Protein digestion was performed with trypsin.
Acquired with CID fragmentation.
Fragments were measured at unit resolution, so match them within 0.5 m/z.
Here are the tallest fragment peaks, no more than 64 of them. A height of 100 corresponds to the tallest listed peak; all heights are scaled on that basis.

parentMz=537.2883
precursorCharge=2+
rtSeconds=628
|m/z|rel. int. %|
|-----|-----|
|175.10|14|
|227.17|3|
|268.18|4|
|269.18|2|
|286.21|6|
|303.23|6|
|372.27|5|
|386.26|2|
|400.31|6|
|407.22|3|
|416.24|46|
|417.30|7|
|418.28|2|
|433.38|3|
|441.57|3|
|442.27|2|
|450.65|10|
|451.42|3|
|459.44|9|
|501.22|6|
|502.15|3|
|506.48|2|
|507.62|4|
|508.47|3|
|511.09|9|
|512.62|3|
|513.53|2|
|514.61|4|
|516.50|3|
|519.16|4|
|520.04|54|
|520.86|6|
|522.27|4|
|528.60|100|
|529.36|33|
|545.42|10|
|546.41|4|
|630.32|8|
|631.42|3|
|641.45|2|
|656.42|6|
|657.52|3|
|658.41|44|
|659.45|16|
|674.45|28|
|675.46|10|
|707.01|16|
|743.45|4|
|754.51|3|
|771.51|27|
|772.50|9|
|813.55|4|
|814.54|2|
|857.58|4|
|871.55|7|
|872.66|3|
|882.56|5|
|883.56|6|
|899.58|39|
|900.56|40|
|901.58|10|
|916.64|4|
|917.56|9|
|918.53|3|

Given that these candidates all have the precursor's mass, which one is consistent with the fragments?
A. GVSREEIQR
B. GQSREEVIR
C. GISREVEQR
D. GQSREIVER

A, peptide GVSREEIQR.

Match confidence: 99%
Annotation:
175.10,y1
286.21,y2-NH3
303.23,y2
400.31,b4
416.24,y3
417.30,y3+i
459.44,y7^2
528.60,precursor-H2O^2
545.42,y4
546.41,y4+i
641.45,b6-NH3
656.42,y5-H2O
657.52,y5-H2O+i
658.41,b6
659.45,b6+i
674.45,y5
675.46,y5+i
743.45,a7
754.51,b7-NH3
771.51,b7
772.50,b7+i
813.55,y6-NH3
814.54,y6-NH3+i
871.55,a8
882.56,b8-NH3
899.58,b8
900.56,y7-NH3
901.58,y7-NH3+i
917.56,y7
918.53,y7+i